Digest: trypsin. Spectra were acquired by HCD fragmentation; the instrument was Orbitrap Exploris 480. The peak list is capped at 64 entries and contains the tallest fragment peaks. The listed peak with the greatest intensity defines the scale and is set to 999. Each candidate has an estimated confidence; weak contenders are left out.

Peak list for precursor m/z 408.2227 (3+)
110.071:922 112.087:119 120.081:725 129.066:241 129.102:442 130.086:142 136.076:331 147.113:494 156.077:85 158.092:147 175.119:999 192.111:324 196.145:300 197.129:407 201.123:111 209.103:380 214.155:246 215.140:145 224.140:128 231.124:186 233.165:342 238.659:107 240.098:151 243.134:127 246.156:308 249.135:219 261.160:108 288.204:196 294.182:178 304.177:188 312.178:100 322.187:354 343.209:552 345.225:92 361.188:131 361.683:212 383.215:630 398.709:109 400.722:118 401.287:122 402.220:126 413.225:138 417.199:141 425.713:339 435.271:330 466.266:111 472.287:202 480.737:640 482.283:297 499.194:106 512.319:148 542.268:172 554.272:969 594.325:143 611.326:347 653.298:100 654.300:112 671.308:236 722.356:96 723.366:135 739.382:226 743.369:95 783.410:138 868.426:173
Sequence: QIIEQEVHAR (confident)
Mods: none; Formula: C52H87N17O17; Error: -0.3 ppm; Share of listed intensity explained: 37%; Cleavages seen: 7 of 9; Precursor neutral mass: 1221.646 Da
Interpreted peaks:
y1	175.119
imm H	110.071
y3	383.215
y5	611.326
y7-H2O(2+)	425.713
y3(2+)	192.111
y2	246.156
y4	482.283
a2	214.155
y6	739.382
y6-NH3(2+)	361.683
y7	868.426
y1-NH3	158.092
b5-H2O	594.325
b6-H2O	723.366
y6-H2O(2+)	361.188
b2-H2O	224.140
precursor-H2O(3+)	402.220
imm R-NH3	112.087
b4-H2O	466.266
y6-NH3	722.356
Probable second peptide in the scan: HALIIEETHR/3 at m/z 406.89, with b2 209.103, y2 312.178, b3 322.187, y3 413.225, b4 435.271, y4 542.268, y5 671.308